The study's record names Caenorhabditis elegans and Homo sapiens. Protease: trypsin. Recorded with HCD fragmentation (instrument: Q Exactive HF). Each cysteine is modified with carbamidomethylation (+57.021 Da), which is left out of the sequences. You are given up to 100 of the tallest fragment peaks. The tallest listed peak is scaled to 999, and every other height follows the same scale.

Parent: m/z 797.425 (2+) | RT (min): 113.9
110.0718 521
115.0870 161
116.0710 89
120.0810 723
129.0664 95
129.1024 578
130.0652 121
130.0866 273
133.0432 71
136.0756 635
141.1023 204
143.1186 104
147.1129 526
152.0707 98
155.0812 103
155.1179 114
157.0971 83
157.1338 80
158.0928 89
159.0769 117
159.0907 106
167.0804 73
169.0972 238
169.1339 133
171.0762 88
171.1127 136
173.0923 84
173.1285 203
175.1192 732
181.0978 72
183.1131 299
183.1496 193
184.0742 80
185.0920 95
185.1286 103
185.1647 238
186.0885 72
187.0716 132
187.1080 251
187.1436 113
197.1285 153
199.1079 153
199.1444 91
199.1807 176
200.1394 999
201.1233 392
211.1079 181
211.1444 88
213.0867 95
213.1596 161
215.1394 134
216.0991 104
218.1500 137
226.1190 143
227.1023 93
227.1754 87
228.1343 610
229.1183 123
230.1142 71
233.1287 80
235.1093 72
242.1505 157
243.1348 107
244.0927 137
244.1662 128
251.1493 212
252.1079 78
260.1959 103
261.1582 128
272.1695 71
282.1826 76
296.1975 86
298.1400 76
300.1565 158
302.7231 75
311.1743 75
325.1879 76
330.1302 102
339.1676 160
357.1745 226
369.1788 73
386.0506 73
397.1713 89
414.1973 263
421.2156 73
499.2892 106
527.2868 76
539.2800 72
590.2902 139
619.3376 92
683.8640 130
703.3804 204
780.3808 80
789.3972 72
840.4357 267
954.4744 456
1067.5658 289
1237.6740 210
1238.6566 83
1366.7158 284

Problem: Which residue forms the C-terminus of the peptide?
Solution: Arginine (R).

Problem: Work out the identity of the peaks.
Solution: 175.1192 [y(1)] | 590.2902 [y(5)] | 703.3804 [y(6)] | 840.4357 [y(7)] | 954.4744 [y(8)] | 1067.5658 [y(9)] | 1237.6740 [y(11)] | 619.3376 [y(11)++] | 1366.7158 [y(12)] | 683.8640 [y(12)++] | 228.1343 [b(2)] | 357.1745 [b(3)] | 414.1973 [b(4)] | 527.2868 [b(5)] | 158.0928 [y(1)-NH3] | 211.1079 [b(2)-NH3] | 339.1676 [b(3)-H2O] | 397.1713 [b(4)-NH3] | 200.1394 [a(2)] | 499.2892 [a(5)] | 300.1565 [internal IEG] | 110.0718 [Imm-H]

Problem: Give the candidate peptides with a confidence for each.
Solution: NIEGLINHLNSVDR (99%)

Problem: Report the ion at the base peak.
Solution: The ion a(2) accounts for m/z 200.1394: the first 2 residues (NI), charge 1+, minus CO.

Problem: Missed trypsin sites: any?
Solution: Missed sites: 0.

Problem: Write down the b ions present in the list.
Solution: b2, b3, b4 and b5.

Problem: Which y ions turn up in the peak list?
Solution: y1, y5, y6, y7, y8, y9, y11 and y12.